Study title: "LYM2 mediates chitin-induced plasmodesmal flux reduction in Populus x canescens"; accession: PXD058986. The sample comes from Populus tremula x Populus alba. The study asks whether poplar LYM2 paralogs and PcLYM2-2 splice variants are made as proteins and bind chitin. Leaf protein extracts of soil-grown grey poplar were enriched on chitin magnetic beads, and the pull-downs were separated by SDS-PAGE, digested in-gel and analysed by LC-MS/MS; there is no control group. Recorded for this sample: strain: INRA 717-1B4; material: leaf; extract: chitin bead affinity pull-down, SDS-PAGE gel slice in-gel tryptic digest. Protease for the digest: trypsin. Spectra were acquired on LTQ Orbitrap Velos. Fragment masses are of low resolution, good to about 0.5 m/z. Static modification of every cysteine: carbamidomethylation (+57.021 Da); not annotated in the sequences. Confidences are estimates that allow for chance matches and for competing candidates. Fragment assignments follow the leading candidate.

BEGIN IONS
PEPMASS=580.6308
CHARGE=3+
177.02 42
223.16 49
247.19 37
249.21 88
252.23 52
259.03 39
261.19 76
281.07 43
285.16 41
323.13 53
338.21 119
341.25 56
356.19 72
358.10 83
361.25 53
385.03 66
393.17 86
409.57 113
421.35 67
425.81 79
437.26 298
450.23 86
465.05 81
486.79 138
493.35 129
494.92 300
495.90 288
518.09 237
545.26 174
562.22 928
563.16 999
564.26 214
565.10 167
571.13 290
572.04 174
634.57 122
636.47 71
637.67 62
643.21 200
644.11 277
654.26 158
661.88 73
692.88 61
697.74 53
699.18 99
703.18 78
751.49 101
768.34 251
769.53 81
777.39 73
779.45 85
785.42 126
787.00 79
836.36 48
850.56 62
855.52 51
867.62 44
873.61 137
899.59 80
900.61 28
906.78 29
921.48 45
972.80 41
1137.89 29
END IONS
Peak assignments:
| m/z | ion |
|---|---|
| 450.23 | y3 |
| 654.26 | y5 |
| 768.34 | y6 |
| 643.21 | y11^2 |
| 692.88 | y12^2 |
| 356.19 | b3 |
| 873.61 | b8 |
| 972.80 | b9 |
| 486.79 | b9^2 |
| 338.21 | b3-H2O |
| 855.52 | b8-H2O |
| 563.16 | b11-H2O^2 |
| 437.26 | b8^2 or b4-H2O |
| 769.53 | y6 13C |
Rank 1: EILVIYAAVNGFCDR
Confidence: 0.90
PTMs: only the fixed ones
Formula: C78H122N20O23S
Monoisotopic mass: 1738.8712 Da
Error: -0.4 ppm
Explained intensity: 32%
Residues whose order the peaks leave open: E1-L3, I5-A8, G11-F12, C13-R15